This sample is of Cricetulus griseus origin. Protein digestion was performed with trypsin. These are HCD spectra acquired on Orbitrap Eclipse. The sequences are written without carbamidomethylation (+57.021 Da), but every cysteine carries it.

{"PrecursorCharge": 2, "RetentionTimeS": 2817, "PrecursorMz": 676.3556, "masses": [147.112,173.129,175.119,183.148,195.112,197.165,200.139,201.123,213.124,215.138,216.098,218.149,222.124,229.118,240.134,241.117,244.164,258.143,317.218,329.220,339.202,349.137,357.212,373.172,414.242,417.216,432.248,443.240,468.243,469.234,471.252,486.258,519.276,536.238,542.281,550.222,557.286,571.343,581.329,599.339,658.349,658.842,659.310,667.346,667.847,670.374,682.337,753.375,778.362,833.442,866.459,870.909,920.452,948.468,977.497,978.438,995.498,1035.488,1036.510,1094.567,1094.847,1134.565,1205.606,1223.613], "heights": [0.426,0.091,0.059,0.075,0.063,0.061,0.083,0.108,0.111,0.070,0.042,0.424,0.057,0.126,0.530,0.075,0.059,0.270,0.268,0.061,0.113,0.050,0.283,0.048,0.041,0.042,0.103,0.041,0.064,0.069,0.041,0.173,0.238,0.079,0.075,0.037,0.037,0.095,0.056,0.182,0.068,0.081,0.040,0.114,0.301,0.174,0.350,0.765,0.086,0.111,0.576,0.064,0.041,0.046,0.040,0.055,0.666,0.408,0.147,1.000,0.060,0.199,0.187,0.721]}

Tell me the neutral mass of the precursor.
It is 1350.697 Da, since (m/z − 1.00728) × 2 gives that value.

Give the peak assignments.
147.112: y1 | 218.149: y2 | 317.218: y3 | 432.248: y4 | 519.276: y5 | 682.337: y6 | 753.375: y7 | 866.459: y8 | 995.498: y9 | 1094.567: y10 | 1223.613: y11 | 258.143: b2 | 357.212: b3 | 486.258: b4 | 599.339: b5 | 670.374: b6 | 833.442: b7 | 1035.488: b9 | 1134.565: b10 | 1205.606: b11 | 200.139: y2-H2O | 201.123: y2-NH3 | 977.497: y9-H2O | 240.134: b2-H2O | 241.117: b2-NH3 | 339.202: b3-H2O | 468.243: b4-H2O | 469.234: b4-NH3 | 581.329: b5-H2O | 329.220: a3 | 571.343: a5 | 667.346: parent-H2O²⁺ | 667.847: parent-NH3²⁺ | 229.118: internal-EV | 373.172: internal-SDVA

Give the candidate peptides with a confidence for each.
KEVEIAYSDVAK - near certain, 99%

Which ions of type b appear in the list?
b2, b3, b4, b5, b6, b7, b9, b10 and b11.

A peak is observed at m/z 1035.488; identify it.
m/z 1035.488 = b9; the first 9 residues (KEVEIAYSD), charge 1+.

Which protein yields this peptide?
Chloride intracellular channel protein (Clic4, A0A8C2M8T3), residues 238 to 249 (not unique: other genes encoding it, 1).